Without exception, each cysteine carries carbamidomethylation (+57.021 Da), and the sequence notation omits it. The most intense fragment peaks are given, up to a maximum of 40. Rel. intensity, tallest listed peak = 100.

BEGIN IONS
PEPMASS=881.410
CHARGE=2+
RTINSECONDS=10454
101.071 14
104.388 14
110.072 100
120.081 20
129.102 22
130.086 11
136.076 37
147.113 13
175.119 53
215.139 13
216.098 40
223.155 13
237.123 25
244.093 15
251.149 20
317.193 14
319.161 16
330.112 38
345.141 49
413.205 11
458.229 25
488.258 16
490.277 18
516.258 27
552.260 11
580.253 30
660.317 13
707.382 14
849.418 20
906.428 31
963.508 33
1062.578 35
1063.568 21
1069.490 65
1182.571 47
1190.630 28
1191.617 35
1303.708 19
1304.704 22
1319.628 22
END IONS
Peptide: (-17.03)-QAM(+15.99)IHLYNACAPAFR (0.99)
PTMs: cyclisation to pyroglutamate on the N-terminus and oxidation on M3 | Elemental formula: C78H116N22O21S2 | Matched intensity: 54% | Bond coverage: 7 of 14 | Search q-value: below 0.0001 | Order not shown by the fragments: Q1-M3, N8-A11, P12-F14
Ion assignments:
m/z 101.071: imm(Q)
m/z 110.072: imm(H)
m/z 120.081: imm(F)
m/z 136.076: imm(Y)
m/z 175.119: y1+
m/z 223.155: internal-IH-CO
m/z 251.149: internal-IH
m/z 330.112: b3+
m/z 490.277: y4+
m/z 516.258: b5-CH4SO+
m/z 552.260: a5+
m/z 580.253: b5+
m/z 660.317: y11++
m/z 849.418: parent-CH4SO++
m/z 906.428: y8+
m/z 1069.490: y9+
m/z 1182.571: y10+
m/z 1319.628: y11+
Probably mixed in: TNELLQVQQNLYAAR, 2+, precursor 880.97. Ions: b2+ 216.098, y3+ 317.193, b3+ 345.141, y6+ 707.382, y10+ 1190.630, y11+ 1303.708

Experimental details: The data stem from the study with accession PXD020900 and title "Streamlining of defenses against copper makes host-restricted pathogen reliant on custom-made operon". The biological source of the sample is Bordetella bronchiseptica. The study examines how Bordetella species cope with copper excess. Bacteria grown in Stainer-Scholte medium with or without 2 mM CuSO4 were analysed by shotgun proteomics of soluble and insoluble fractions to find copper-induced proteins. French press lysis; ultracentrifugation into soluble and insoluble fractions; short SDS-PAGE stacking, one gel slice per sample, in-gel trypsin digestion; nanoLC C18 500 mm, 170 min gradient; Q Exactive HCD top-15 DDA. The sample: material: cells; medium: Stainer-Scholte medium. Digestion was done with trypsin. Instrument used: Q Exactive.